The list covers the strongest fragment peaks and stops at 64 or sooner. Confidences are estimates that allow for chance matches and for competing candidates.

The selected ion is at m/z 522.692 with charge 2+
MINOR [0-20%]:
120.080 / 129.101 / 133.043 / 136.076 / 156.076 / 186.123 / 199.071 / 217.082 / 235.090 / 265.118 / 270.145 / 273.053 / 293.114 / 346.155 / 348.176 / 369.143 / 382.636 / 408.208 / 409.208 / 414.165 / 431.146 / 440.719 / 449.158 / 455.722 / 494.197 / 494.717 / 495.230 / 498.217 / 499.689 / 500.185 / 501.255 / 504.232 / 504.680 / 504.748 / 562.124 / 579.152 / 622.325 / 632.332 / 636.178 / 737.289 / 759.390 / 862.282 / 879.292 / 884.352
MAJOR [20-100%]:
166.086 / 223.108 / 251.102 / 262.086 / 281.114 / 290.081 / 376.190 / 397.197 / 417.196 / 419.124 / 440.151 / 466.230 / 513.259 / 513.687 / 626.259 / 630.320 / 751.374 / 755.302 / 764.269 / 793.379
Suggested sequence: C[Carbamidomethyl]EEC[Carbamidomethyl]GKDF
Probability: 0.99
Cleavages seen: 7 of 7
Observed mass: 1043.369 Da
Residues the ladder does not order: none
Peak labels: 120.080 is imm F; 133.043 is a1; 166.086 is y1; 186.123 is internal GK; 262.086 is a2; 281.114 is y2; 290.081 is b2; 346.155 is internal C[Carbamidomethyl]GK; 382.636 is b6++; 409.208 is y3; 419.124 is b3; 431.146 is b7-H2O++; 440.151 is b7++; 466.230 is y4; 513.687 is p-H2O++; 579.152 is b4; 626.259 is y5; 636.178 is b5; 737.289 is y6-H2O; 755.302 is y6; 764.269 is b6; 879.292 is b7; 884.352 is y7

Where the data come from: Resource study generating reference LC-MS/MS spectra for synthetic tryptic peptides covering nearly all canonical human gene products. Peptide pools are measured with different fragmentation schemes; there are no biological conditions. Conditions of this sample: run type: standard. Fragmentation mode: HCD. Sample: chemically synthesised peptides.